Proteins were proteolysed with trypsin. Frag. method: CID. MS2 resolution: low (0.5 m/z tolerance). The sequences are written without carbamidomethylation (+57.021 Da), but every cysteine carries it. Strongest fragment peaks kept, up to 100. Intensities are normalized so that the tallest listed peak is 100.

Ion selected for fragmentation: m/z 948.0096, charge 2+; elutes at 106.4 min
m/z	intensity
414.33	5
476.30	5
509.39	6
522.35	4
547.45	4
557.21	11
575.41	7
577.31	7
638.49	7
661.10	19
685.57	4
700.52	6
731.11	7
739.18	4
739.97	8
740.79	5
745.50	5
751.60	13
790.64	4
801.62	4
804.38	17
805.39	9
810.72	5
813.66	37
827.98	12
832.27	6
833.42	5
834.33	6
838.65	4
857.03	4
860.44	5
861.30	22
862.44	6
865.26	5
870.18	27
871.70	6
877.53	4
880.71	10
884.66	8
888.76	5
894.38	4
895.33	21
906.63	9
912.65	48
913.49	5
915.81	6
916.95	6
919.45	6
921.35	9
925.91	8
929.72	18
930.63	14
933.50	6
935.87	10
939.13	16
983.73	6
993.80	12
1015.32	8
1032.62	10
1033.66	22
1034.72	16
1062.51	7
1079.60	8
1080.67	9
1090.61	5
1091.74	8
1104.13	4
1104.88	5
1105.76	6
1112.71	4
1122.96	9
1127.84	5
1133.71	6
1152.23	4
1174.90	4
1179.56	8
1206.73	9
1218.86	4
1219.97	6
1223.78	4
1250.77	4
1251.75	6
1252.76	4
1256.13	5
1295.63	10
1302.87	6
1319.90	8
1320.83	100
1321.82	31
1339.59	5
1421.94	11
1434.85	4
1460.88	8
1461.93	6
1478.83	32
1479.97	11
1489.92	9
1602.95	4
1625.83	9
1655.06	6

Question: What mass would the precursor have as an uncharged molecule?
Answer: It is 1894.005 Da, since (m/z − 1.00728) × 2 gives that value.

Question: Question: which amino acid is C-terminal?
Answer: Lysine, written K.

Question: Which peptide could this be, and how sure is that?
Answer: GVLFGTPTELEIEFSKK 0.99

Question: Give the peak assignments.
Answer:
  509.39 y4+
  547.45 a6+
  575.41 b6+
  638.49 y5+
  661.10 y11++
  739.97 y13++
  751.60 y6+
  813.66 y14++
  861.30 y15-H2O++
  870.18 y15++
  880.71 y7+
  884.66 b9-H2O+
  939.13 prec-H2O++
  993.80 y8+
  1104.88 y9-H2O+
  1105.76 y9-NH3+
  1122.96 y9+
  1206.73 y10-NH3+
  1223.78 y10+
  1302.87 y11-H2O+
  1320.83 y11+
  1321.82 y11+ isotope
  1421.94 y12+
  1460.88 y13-H2O+
  1478.83 y13+
  1479.97 y13+ isotope
  1602.95 b15-H2O+
  1625.83 y14+

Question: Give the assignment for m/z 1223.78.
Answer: m/z 1223.78, ion y10+, the last 10 residues (TELEIEFSKK), charge 1+.

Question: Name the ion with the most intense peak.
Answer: The peak at m/z 1320.83 is the ion y11+, which here means the last 11 residues (PTELEIEFSKK), charge 1+.

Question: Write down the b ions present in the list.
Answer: b6.